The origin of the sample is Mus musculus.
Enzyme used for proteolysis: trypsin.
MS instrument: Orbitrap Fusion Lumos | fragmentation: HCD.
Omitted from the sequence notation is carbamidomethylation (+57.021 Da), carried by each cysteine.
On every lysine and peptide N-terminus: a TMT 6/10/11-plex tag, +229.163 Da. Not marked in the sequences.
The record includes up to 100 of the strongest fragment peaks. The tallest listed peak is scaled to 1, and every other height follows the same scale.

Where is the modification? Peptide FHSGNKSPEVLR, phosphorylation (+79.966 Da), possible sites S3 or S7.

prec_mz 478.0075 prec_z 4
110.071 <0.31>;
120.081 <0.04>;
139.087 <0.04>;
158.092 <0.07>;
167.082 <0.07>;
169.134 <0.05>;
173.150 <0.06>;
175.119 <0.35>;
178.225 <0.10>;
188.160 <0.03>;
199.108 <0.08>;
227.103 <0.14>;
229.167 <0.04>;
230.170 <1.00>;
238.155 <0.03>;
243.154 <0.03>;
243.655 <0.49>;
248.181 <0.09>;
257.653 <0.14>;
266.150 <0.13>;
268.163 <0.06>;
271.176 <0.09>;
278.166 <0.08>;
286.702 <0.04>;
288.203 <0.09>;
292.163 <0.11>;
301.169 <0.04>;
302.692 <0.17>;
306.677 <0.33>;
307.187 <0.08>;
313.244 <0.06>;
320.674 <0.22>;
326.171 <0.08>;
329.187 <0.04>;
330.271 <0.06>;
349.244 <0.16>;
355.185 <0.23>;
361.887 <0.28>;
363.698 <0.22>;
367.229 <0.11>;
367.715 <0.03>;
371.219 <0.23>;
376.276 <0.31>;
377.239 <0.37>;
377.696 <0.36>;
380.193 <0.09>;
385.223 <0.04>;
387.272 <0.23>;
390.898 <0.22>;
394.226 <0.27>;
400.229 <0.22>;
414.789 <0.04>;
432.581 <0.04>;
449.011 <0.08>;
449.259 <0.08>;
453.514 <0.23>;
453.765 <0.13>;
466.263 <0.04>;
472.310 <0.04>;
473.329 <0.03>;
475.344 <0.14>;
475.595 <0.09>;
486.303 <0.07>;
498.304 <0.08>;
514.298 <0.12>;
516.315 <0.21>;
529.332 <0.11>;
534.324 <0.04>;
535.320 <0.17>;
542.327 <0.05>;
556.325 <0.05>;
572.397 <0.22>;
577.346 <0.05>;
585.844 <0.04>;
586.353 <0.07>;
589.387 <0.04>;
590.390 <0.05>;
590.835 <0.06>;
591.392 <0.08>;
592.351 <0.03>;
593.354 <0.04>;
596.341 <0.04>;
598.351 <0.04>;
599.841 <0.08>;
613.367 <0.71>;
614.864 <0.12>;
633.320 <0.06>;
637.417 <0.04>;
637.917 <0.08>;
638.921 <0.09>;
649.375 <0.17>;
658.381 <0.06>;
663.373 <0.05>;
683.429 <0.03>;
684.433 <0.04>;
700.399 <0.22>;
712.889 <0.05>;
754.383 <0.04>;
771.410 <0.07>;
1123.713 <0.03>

FHS[+79.9663]GNKSPEVLR, modified at S3. The ion evidence from y(7)++ at 529.332, y(9)++ at 614.864 and y(6) at 700.399 matches a modified S3 and not a modification on S7.

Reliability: 99%
What each peak is: 110.071 immonium H; 120.081 immonium F; 158.092 y(1)-NH3; 175.119 y(1); 230.170 whole tag; 257.653 b(2)++; 271.176 y(2)-NH3; 288.203 y(2); 292.163 b(3)-H3PO4++; 307.187 y(5)++; 320.674 b(4)-H3PO4++; 326.171 int PEV; 349.244 a(1); 377.239 b(1); 377.696 b(5)-H3PO4++; 387.272 y(3); 453.514 precursor-H3PO4++++; 453.765 precursor-H3PO4++++ M+1; 486.303 a(2); 498.304 y(4)-H2O; 514.298 b(2); 516.315 y(4); 529.332 y(7)++; 556.325 b(6)-H3PO4++; 577.346 y(8)-H2O++; 586.353 y(8)++; 596.341 y(5)-NH3; 599.841 b(7)-H3PO4++; 613.367 y(5); 614.864 y(9)++; 649.375 y(10)-H3PO4++; 700.399 y(6); 712.889 b(9)-H3PO4++; 754.383 b(5)-H3PO4